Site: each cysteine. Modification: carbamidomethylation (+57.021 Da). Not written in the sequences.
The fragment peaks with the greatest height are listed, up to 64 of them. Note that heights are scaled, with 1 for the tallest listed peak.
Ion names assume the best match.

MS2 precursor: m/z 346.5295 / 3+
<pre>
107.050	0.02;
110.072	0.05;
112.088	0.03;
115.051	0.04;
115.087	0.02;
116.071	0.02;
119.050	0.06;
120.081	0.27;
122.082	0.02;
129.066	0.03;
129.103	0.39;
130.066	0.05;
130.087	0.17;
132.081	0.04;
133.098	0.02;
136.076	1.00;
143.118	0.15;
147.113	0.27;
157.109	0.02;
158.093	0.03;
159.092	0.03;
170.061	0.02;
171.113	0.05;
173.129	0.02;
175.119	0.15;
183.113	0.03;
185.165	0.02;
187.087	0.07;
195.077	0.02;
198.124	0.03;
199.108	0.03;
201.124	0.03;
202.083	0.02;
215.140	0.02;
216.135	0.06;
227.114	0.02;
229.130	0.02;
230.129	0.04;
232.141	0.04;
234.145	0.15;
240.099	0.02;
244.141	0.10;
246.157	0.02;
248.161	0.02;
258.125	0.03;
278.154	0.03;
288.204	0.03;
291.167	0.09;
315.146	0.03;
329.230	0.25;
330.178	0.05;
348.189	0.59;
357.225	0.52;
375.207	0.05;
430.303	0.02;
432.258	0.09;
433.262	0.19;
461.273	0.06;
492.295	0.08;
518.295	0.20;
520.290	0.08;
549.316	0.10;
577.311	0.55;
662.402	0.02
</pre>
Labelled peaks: 147.113: y1 +K, 234.145: y2 +S, 291.167: y3 +G, 348.189: y4 +G, 461.273: y5 +L, 518.295: y6 +G, 244.141: b2 +RS, 357.225: b3 +L, 520.290: b4 +Y, 577.311: b5 +G, 129.103: y1-H2O, 130.087: y1-NH3, 216.135: y2-H2O, 330.178: y4-H2O, 227.114: b2-NH3, 329.230: a3, 492.295: a4, 549.316: a5, 115.051: int(GG), 143.118: int(GL-CO), 171.113: int(GL), 173.129: int(SL-CO), 183.113: int(SL-H2O), 201.124: int(SL), 202.083: int(GGS), 112.088: Imm-R-NH3, 136.076: Imm-Y
Peptide candidates:
1. RSLYGLGGSK: 0.99
Mods: none | Calculated monoisotopic mass: 1036.5665 Da | Mass error: +0.1 ppm | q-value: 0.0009 | Precursor neutral mass: 1036.567 Da

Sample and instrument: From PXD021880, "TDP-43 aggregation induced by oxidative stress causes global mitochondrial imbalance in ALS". Organism(s): Mus musculus. Peptides were produced with trypsin as the protease. The peptides were measured on Q Exactive HF. These are deconvoluted peaks, so an ion of higher charge, the precursor included, can appear at its 1+ m/z.